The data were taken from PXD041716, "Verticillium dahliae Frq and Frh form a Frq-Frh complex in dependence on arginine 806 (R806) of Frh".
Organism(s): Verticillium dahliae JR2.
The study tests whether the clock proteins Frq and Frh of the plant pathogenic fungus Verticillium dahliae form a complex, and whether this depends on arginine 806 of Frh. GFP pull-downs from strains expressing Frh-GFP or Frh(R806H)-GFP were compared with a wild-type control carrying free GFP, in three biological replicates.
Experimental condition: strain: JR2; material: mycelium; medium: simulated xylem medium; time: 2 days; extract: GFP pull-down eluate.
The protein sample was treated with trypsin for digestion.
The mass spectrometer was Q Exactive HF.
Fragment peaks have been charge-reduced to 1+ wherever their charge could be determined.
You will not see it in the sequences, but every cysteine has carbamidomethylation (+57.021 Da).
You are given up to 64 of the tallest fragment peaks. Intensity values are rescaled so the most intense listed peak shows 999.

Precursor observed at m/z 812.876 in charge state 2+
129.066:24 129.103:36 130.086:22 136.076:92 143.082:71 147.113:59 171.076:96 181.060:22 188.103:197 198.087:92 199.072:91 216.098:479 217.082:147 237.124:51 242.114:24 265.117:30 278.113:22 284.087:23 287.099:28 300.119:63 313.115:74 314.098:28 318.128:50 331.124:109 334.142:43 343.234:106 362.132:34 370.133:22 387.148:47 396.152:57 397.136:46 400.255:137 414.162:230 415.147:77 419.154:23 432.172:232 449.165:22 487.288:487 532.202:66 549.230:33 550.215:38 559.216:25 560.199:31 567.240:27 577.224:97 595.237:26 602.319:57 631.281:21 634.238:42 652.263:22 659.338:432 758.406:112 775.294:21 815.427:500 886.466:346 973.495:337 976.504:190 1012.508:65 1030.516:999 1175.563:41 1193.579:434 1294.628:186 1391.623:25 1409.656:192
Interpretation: NTDTYGSAGVGDSGPVK (99%)
Elemental formula: C67H105N19O28
Bond coverage: 14 of 16
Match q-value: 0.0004
Measured neutral mass: 1623.737 Da
Order taken from the database: N1-T2, P15-V16
Peak labels: AG internal (129.066) | y1-H2O (129.103) | y1-NH3 (130.086) | Imm-Y (136.076) | y1 (147.113) | a2 (188.103) | b2-H2O (198.087) | b2-NH3 (199.072) | b2 (216.098) | TD internal (217.082) | TY-CO internal (237.124) | SGP internal (242.114) | TY internal (265.117) | TDT-H2O internal (300.119) | b3-H2O (313.115) | b3-NH3 (314.098) | TDT internal (318.128) | b3 (331.124) | y3 (343.234) | y4 (400.255) | b4-H2O (414.162) | b4-NH3 (415.147) | b4 (432.172) | y5 (487.288) | a5 (567.240) | b5-H2O (577.224) | b5 (595.237) | y6 (602.319) | b6 (652.263) | y7 (659.338) | y8 (758.406) | y9 (815.427) | y10 (886.466) | y11 (973.495) | y12-H2O (1012.508) | y12 (1030.516) | y13-H2O (1175.563) | y13 (1193.579) | y14 (1294.628) | y15 (1409.656)